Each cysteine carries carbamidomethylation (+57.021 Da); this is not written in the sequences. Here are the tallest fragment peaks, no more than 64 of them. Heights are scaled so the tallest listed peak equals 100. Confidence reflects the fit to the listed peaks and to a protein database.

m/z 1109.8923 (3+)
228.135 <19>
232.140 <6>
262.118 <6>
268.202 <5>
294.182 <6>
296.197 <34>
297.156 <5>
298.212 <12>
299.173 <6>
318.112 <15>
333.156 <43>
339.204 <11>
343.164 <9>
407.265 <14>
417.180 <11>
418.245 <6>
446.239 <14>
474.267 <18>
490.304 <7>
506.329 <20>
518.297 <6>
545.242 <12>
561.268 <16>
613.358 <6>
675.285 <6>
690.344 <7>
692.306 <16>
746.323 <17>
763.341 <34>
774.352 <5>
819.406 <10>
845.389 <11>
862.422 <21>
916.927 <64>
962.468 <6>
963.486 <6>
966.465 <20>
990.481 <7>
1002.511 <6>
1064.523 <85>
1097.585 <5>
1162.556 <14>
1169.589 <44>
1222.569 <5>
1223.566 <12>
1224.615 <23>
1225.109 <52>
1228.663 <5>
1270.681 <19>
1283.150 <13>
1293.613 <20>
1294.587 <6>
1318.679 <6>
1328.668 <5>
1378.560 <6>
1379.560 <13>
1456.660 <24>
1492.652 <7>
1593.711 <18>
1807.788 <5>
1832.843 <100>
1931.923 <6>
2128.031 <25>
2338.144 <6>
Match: AFNIDMAVQPIPVVPAAHYMCGGVVTDLEGR (prob. 90%)
PTMs: only the fixed ones; Chemical formula: C147H231N39O43S3; Calculated monoisotopic mass: 3326.6250 Da; Precursor mass error: +9.0 ppm; Explained intensity: 82%; Cleavages seen: 18 of 30; Source protein: L-aspartate oxidase (nadB, Q1D3H8); Position in protein: 325-355; Organism: Myxococcus xanthus; Precursor neutral mass: 3326.655 Da; Order not fixed by the main ion series: A1-N3, P10-I11, P12-V13, P15-A17, G22-V25, T26-D27, L28-E29, G30-R31
Identified fragments:
- internal NI, 228.14
- y(2), 232.14
- internal FN, 262.12
- internal PVV, 296.20
- internal AVQ, 299.17
- internal DMA, 318.11
- b(3), 333.16
- internal QPI, 339.20
- internal NID, 343.16
- internal PIPV, 407.27
- internal DMAV, 417.18
- a(4), 418.25
- b(4), 446.24
- y(4), 474.27
- b(5), 561.27
- b(6)-17, 675.29
- y(6), 690.34
- b(6), 692.31
- b(7)-17, 746.32
- b(7), 763.34
- b(8)-17, 845.39
- b(8), 862.42
- y(17)^2, 916.93
- y(18)^2, 966.47
- b(9), 990.48
- y(10), 1002.51
- y(20)^2, 1064.52
- y(11), 1162.56
- y(22)^2, 1169.59
- y(23)-18^2, 1224.62
- y(23)-17^2, 1225.11
- y(24)^2, 1283.15
- y(12), 1293.61
- y(25)^2, 1318.68
- y(13), 1456.66
- y(14), 1593.71
- y(17), 1832.84
- y(18), 1931.92
- y(20), 2128.03
- y(22), 2338.14

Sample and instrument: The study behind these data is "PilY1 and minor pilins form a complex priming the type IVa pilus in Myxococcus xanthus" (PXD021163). In terms of species, the sample is from Myxococcus xanthus DK 1622. Sample conditions: strain: DK1622 derivative. enzyme=trypsin. The experiment used Q Exactive as its mass spectrometer.